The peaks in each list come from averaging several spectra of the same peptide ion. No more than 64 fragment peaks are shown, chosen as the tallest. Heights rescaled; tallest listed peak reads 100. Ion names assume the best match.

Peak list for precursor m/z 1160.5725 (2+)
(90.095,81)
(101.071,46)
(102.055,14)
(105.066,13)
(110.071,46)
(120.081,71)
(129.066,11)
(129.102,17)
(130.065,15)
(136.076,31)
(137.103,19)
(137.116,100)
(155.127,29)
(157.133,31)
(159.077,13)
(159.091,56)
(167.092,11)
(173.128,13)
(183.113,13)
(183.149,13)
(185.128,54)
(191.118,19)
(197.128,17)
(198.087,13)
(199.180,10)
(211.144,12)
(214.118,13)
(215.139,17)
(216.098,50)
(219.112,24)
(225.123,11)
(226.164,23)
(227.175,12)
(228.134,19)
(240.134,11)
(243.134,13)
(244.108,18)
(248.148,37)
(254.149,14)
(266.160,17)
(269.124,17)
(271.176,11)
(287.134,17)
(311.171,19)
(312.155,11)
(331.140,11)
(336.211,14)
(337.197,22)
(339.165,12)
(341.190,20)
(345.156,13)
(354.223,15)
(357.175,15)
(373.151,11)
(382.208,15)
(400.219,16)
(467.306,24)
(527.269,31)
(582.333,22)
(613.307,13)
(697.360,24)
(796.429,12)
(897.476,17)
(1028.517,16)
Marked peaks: b2+ +LA at 185.13, b4+ +SQ at 400.22, b3-H2O+ at 254.15, b4-H2O+ at 382.21, b6-H2O+ at 582.33, a2+ at 157.13, imm Q at 101.07, imm E at 102.06, imm W at 159.09
Best hit: LASQLSGWELN[Deamidated]VMTVDDLQAK[Deamidated] (less likely, 30%) / LASQLSGWELNVMTVDDLQ[Deamidated]AK[Deamidated] (less likely, 30%)
The peaks do not settle the modification site.

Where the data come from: Sample source (organism): Escherichia coli. Fragmentation used: HCD.